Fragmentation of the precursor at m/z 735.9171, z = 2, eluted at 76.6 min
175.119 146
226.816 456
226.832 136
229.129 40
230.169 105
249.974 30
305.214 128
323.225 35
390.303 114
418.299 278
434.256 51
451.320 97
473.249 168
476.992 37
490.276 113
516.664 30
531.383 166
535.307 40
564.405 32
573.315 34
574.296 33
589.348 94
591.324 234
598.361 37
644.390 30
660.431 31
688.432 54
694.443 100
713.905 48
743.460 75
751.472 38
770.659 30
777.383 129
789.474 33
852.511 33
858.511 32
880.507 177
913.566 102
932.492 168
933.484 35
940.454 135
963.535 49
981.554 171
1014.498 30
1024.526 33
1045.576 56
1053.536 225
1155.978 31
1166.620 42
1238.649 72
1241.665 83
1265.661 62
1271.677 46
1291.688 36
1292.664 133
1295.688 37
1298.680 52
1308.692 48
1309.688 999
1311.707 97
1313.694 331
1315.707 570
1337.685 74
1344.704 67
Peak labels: y1 +R at 175.119, y4 +PFA at 490.276, y5 +T at 591.324, y7 +GE at 777.383, y8 +Y at 940.454, y9 +L at 1053.536, b1 +[+304.2071]-L at 418.299, b2 +L at 531.383, b3 +Y at 694.443, b4 +G at 751.472, b5 +E at 880.507, b6 +T at 981.554, y2-NH3 at 229.129, y4-NH3 at 473.249, y5-H2O at 573.315, y5-NH3 at 574.296, b6-H2O at 963.535, a1 at 390.303, a5 at 852.511, intact tag at 305.214
Candidate: [+304.2071]-LLYGETPFAR, 0.99
Modified residues: a TMTpro tag on the N-terminus
Error: -0.4 ppm
Matched intensity: 35%
Backbone bonds with an ion: 7 of 9
Measured neutral mass: 1469.820 Da

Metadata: Protein digestion was performed with trypsin. The instrument was Orbitrap Fusion Lumos.